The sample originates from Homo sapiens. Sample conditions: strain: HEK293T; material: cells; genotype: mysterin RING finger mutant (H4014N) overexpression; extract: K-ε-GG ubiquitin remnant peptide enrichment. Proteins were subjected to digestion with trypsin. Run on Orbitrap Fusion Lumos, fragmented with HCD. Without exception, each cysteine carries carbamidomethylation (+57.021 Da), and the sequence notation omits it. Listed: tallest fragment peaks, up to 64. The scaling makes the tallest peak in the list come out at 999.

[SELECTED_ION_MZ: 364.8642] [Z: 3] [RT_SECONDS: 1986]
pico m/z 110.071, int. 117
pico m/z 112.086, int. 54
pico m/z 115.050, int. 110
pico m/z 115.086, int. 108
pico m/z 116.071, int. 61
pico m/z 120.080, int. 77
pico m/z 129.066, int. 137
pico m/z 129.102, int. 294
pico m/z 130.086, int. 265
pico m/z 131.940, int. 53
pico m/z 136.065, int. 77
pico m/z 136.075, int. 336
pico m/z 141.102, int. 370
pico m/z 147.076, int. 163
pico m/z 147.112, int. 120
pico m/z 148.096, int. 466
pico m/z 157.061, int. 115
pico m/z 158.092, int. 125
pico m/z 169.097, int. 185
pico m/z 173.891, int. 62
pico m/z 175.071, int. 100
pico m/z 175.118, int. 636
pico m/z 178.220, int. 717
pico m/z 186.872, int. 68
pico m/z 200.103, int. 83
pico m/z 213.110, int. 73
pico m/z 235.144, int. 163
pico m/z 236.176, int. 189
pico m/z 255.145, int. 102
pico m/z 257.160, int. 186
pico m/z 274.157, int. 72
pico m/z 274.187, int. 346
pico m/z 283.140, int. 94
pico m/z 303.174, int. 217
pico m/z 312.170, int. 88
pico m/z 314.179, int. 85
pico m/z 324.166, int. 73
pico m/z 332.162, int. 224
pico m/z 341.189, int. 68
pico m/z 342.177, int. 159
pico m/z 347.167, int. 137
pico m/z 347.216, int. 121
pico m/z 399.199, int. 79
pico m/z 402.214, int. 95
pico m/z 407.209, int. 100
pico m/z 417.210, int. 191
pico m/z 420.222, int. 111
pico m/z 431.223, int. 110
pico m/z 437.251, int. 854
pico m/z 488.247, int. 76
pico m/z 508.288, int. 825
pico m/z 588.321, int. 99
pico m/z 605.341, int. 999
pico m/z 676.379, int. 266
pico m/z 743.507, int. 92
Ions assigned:
- y1, 175.118
- y2, 274.187
- y3, 437.251
- y4, 508.288
- y5, 605.341
- y5++, 303.174
- y6, 676.379
- b2, 175.071
- b3, 417.210
- b4, 488.247
- y1-NH3, 158.092
- y2-NH3, 257.160
- y3-NH3, 420.222
- b2-H2O, 157.061
- b3-H2O, 399.199
- b3-H2O++, 200.103
- a2, 147.076
- internal-AP-CO, 141.102
- internal-AP, 169.097
- internal-PAY, 332.162
- Imm-R-NH3, 112.086
- Imm-Y, 136.075
Sequence: SSK(+114.04)APAYVR, high, 99%
Modifications: a diglycine remnant of ubiquitin on K3 | Formula: C47H77N15O15 | Bond coverage: 7 of 8 | Protein's organism: Homo sapiens